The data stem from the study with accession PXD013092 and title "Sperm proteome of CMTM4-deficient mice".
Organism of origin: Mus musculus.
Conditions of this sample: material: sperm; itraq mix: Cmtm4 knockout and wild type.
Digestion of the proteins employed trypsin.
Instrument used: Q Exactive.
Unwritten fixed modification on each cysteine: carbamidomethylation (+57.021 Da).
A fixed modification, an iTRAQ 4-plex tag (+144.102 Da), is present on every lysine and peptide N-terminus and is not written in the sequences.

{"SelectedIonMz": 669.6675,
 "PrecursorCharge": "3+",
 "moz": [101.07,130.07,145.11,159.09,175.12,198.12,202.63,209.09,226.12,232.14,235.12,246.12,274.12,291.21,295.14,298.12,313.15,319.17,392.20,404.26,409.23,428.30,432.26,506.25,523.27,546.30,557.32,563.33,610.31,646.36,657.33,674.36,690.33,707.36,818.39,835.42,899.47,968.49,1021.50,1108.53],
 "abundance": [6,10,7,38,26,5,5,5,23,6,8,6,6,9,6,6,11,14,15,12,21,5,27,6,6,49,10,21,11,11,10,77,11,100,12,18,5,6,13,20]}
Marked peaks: 101.07 (imm Q) | 145.11 (cleaved tag) | 159.09 (imm W) | 175.12 (y1) | 198.12 (int(QP-CO)) | 226.12 (int(QP)) | 232.14 (b1) | 235.12 (int(PH)) | 246.12 (int(SW-CO)) | 274.12 (int(SW)) | 313.15 (int(PQS)) | 319.17 (b2) | 392.20 (y3-NH3) | 404.26 (a3) | 409.23 (y3) | 432.26 (b3) | 506.25 (y4-NH3) | 523.27 (y4) | 546.30 (b4) | 610.31 (y5) | 646.36 (a5) | 657.33 (b5-NH3) | 674.36 (b5) | 690.33 (y6-NH3) | 707.36 (y6) | 818.39 (y7-NH3) | 835.42 (y7) | 899.47 (b7) | 968.49 (b8-H2O) | 1021.50 (y8) | 1108.53 (y9)
Possible peptides:
1. SSINQPQSWQPSNPHR, probability 99%
Calculated monoisotopic mass: 2005.9840 Da
Share of listed intensity explained: 88%
Cleavages seen: 13 of 15
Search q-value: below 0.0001
Protein: Actin-like 11 (Actl11, Q9D5V1)
Organism: Mus musculus
Observed mass: 2005.981 Da